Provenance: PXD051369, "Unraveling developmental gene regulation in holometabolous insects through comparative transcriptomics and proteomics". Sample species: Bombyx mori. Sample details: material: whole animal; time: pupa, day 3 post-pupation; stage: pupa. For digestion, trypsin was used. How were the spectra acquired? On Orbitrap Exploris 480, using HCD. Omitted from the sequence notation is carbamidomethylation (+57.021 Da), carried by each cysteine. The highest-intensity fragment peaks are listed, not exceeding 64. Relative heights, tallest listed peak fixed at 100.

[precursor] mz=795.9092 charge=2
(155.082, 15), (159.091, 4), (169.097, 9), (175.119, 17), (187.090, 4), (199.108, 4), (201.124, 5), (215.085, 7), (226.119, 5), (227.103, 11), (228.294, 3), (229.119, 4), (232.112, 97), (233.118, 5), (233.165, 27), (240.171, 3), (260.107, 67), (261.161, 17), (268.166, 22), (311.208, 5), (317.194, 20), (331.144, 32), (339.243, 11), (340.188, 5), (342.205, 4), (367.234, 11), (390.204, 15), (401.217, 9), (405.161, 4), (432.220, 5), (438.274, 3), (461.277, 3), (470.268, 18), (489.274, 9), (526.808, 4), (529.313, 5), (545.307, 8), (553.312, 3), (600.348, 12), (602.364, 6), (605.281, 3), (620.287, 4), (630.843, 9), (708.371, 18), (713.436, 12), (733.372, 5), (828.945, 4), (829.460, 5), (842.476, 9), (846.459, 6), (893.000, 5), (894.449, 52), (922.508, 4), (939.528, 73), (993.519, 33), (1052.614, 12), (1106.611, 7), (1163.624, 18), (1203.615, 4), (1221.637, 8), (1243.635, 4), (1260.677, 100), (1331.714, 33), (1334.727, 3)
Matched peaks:
- y1 +R, 175.12
- y3 +AA, 317.19
- y4 +D, 432.22
- y5 +L, 545.31
- y6 +Y, 708.37
- y7 +W, 894.45
- y8 +V, 993.52
- y9 +L, 1106.61
- y10 +G, 1163.62
- y11 +P, 1260.68
- y11++, 630.84
- y12 +A, 1331.71
- b2 +CV, 260.11
- b3 +A, 331.14
- a2, 232.11
- PG internal, 155.08
- AP internal, 169.10
- LD-CO internal, 201.12
- APG internal, 226.12
- LD internal, 229.12
- VAP internal, 268.17
- PGLV internal, 367.23
- PGLVW internal, 553.31
- Imm-W, 159.09
Match: CVAPGLVWYLDAAR
Posterior probability: 99%
Elemental formula: C73H111N19O19S; Calculated mass: 1589.8024 Da; Cleavages seen: 11 of 13; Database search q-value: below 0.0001
Another precursor seems to contribute: FLEVIKPFCSILPEIAKPER, 3+, precursor 796.11. Ions: b2 261.16, b3 390.20, y3 401.22, b4 489.27, y4 529.31, y5 600.35, y6 713.44, y7 842.48, y8 939.53, y9 1052.61, b10 1221.64, b11 1334.73